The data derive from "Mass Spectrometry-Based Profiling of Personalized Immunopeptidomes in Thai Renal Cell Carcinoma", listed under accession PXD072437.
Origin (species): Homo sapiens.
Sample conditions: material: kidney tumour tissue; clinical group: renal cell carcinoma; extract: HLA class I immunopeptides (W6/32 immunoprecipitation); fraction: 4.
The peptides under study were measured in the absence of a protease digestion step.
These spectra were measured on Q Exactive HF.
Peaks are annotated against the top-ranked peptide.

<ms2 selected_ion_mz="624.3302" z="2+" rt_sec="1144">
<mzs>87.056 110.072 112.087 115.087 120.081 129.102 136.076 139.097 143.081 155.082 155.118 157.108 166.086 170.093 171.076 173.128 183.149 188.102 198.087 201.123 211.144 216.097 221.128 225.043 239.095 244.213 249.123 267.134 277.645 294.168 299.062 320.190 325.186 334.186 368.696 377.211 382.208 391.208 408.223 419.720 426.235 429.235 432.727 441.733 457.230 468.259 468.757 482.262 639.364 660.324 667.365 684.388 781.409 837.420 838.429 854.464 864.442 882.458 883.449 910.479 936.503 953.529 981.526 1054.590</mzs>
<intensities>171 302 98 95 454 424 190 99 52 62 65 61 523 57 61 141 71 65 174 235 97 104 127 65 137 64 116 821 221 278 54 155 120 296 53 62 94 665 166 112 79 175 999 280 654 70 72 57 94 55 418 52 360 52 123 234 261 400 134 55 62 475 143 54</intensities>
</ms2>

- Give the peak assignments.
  {"b7-H2O 2+": 432.727, "y2": 267.134, "b6 2+": 391.208, "b3": 457.230, "y1": 166.086, "a8": 953.529, "imm(F)": 120.081, "b5": 667.365, "b7": 882.458, "b6": 781.409, "imm(H)": 110.072, "b5 2+": 334.186, "b7 2+": 441.733, "b2": 294.168, "b7-H2O": 864.442, "internal-TV": 201.123, "a7": 854.464, "imm(Y)": 136.076, "a3": 429.235, "internal-NT-H2O": 198.087, "imm(N)": 87.056, "b8": 981.526, "internal-TV-CO": 173.128, "internal-PLN": 325.186, "y2-H2O": 249.123, "internal-NT": 216.097, "imm(R-NH3)": 112.087, "internal-PL": 211.144, "internal-PLNT": 426.235, "internal-PL-CO": 183.149, "internal-NT-CO": 188.102, "b8-H2O 2+": 482.262}

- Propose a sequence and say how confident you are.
  RHYPLNTVTF - 0.99

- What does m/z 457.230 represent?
  It is b3 at m/z 457.230: the first 3 residues (RHY), charge 1+.

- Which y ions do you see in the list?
  y1 and y2.

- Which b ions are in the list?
  b2, b3, b5, b6, b7 and b8.

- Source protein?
  Tensin-1 (TNS1, Q9HBL0), residues 1763 to 1772.